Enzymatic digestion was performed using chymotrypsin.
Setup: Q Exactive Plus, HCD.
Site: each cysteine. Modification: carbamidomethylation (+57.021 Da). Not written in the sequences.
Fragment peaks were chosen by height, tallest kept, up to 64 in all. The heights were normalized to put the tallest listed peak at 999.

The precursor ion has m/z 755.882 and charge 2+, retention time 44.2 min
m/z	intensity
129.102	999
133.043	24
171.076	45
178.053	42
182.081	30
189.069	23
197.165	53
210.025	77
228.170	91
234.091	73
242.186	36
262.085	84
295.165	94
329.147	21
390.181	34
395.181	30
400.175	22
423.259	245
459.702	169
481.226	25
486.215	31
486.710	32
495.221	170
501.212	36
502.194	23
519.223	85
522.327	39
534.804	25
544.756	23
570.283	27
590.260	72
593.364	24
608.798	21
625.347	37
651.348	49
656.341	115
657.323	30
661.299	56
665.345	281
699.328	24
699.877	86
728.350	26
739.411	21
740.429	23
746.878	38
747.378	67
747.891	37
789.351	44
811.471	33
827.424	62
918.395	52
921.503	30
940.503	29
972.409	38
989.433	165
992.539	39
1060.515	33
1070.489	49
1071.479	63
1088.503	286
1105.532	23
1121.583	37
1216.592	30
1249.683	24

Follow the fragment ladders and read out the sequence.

Precursor m/z 755.882, charge 2+, neutral mass 1509.749 Da.

Here is the y series, read from the C-terminus and starting from water plus a proton (19.018):
y1 182.081: +163.063 = Y
y2 295.165: +113.084 = L/I
y3 423.259: +128.094 = K
y4 522.327: +99.068 = V
y5 593.364: +71.037 = A
y(n) 921.503: +328.139 = a stretch that the mass alone does not identify
y(n) 992.539: +71.036 = A
y(n) 1121.583: +129.044 = E
y(n) 1249.683: +128.100 = K
Intact peptide (MH+) less the final y ion: 261.07 = a mass that would fit C(+57.02) + T, or M(+15.99) + N

Reading from the N-terminal end, the b series starts at a proton (1.007):
b2 262.085: +261.078 = a mass that would fit C(+57.02) + T, or M(+15.99) + N
b3 390.181: +128.096 = K
b4 519.223: +129.042 = E
b5 590.260: +71.037 = A
b6 661.299: +71.039 = A
b7 789.351: +128.052 = Q
b8 918.395: +129.044 = E
b9 989.433: +71.038 = A
b10 1088.503: +99.070 = V
b11 1216.592: +128.089 = K
(MH+ - H2O) less the final b ion: 276.15 = a mass that would fit L/I + Y

Sequence with mass gaps: (261.078 Da)KEAAQEAVKLY. Read L as L or I.

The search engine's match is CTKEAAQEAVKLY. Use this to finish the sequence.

Gap 261.078 -> C(+57.02)T (261.078)
Its calculated mass is 1509.750 Da, and the precursor gives 1509.749.

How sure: secure
What each peak is:
133.043 a1
182.081 y1
228.170 internal VK
234.091 a2
242.186 internal KL
262.085 b2
295.165 y2
329.147 internal AQE
390.181 b3
395.181 b7 2+
423.259 y3
459.702 b8 2+
486.215 b9-H2O 2+
486.710 b9-NH3 2+
495.221 b9 2+
501.212 b4-H2O
502.194 b4-NH3
519.223 b4
522.327 y4
544.756 b10 2+
590.260 b5
593.364 y5
608.798 b11 2+
625.347 y11 2+
656.341 b12-H2O 2+
661.299 b6
665.345 b12 2+
746.878 precursor-H2O 2+
747.378 precursor-H2O 2+ 13C
789.351 b7
918.395 b8
921.503 y8
972.409 b9-NH3
989.433 b9
992.539 y9
1070.489 b10-H2O
1071.479 b10-NH3
1088.503 b10
1121.583 y10
1216.592 b11
1249.683 y11